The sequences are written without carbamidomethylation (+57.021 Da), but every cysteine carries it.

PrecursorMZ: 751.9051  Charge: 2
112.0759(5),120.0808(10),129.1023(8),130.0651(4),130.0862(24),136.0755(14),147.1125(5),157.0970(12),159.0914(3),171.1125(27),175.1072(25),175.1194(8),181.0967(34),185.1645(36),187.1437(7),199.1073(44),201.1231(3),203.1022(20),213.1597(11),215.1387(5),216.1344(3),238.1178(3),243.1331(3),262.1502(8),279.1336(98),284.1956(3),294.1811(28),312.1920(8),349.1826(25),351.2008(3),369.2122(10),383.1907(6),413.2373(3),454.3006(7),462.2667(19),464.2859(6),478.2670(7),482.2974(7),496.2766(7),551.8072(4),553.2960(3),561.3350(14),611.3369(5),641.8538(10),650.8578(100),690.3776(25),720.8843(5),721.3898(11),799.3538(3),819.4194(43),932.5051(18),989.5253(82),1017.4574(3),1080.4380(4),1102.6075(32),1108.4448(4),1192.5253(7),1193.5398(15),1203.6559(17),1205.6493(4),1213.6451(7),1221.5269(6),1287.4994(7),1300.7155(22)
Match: TTPTLGLEEVLSSR
How sure: secure, 99%
Next best: none found
Modifications: none
Elemental formula: C64H111N17O24
Error: -2.1 ppm
Explained intensity: 72%
Cleavages seen: 12 of 13
Species: Homo sapiens
Precursor neutral mass: 1501.796 Da
Order taken from the database: none
Peak labels: 650.8578 [y12++]; 989.5253 [y9+]; 199.1073 [int(TP)]; 819.4194 [y7+]; 185.1645 [int(VL-CO)]; 181.0967 [int(TP-H2O)]; 1102.6075 [y10+]; 294.1811 [int(PTL-H2O)]; 171.1125 [int(LG)]; 349.1826 [y3+]; 175.1072 [a2+]; 690.3776 [y6+]; 1300.7155 [y12+]; 203.1022 [b2+]; 462.2667 [y4+]; 932.5051 [y8+]; 1203.6559 [y11+]; 561.3350 [y5+]; 213.1597 [int(VL)]; 369.2122 [int(PTLG)]; 641.8538 [y12-H2O++]; 175.1194 [y1+]; 312.1920 [int(PTL)]; 262.1502 [y2+]; 496.2766 [b5-H2O+]; 482.2974 [int(PTLGL)]; 187.1437 [int(TL-CO)]; 383.1907 [b4-H2O+]; 215.1387 [int(TL)]; 611.3369 [int(PTLGLE)]; 551.8072 [y10++]; 201.1231 [int(LS)]; 284.1956 [int(LGL)]; 553.2960 [b6-H2O+]; 243.1331 [int(LE)]; 413.2373 [int(TPTL)]

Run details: Species: Homo sapiens. Enzyme used for proteolysis: trypsin. Fragmentation | HCD.